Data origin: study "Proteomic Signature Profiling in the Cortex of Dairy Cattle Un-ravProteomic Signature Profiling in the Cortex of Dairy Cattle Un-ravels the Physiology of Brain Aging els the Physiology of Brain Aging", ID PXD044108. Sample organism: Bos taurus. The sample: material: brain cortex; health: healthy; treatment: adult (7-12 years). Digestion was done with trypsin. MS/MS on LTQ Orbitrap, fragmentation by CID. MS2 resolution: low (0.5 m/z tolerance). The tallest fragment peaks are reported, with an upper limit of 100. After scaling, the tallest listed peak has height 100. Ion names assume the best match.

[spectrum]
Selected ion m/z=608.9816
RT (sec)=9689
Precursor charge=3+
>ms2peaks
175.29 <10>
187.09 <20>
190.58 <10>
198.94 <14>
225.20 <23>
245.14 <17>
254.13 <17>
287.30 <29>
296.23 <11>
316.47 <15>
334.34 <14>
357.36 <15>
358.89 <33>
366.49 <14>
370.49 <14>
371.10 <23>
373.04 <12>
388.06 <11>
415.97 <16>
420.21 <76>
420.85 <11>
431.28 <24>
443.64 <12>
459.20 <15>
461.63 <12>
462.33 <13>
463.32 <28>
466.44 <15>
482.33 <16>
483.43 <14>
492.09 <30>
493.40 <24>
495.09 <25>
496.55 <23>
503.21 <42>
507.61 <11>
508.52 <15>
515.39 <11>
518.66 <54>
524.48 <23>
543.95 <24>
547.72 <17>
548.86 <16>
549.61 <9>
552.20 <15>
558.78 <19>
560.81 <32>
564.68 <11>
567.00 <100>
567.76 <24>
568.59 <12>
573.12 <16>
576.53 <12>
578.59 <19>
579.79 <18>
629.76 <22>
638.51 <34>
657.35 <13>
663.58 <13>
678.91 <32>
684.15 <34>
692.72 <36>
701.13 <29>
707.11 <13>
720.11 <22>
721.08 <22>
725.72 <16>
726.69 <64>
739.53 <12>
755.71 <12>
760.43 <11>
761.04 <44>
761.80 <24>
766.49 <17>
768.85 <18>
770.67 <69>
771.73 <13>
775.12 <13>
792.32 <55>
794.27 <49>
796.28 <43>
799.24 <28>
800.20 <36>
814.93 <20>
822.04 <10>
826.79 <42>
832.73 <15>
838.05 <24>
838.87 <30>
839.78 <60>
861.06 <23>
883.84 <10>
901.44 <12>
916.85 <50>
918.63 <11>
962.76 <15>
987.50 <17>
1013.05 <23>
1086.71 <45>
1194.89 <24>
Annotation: 420.21 -> y3 | 638.51 -> y5 | 739.53 -> y6 | 838.87 -> y7 | 684.15 -> y12 2+ | 826.79 -> y15 2+ | 287.30 -> b2 | 987.50 -> b9 | 1086.71 -> b10 | 543.95 -> b10 2+ | 796.28 -> b14 2+ | 459.20 -> b8 2+ or b4
Proposed sequence: [+42.0106]-MLTAEEKAAVTAFWSK, 99%
Calculated monoisotopic mass: 1823.9128 Da
Precursor mass error: +5.6 ppm
Share of listed intensity explained: 17%
Bond coverage: 8 of 15
Source protein: Hemoglobin beta (HBB, D4QBB3)
Location: 1-16
Organism: Bos taurus
Neutral mass: 1823.923 Da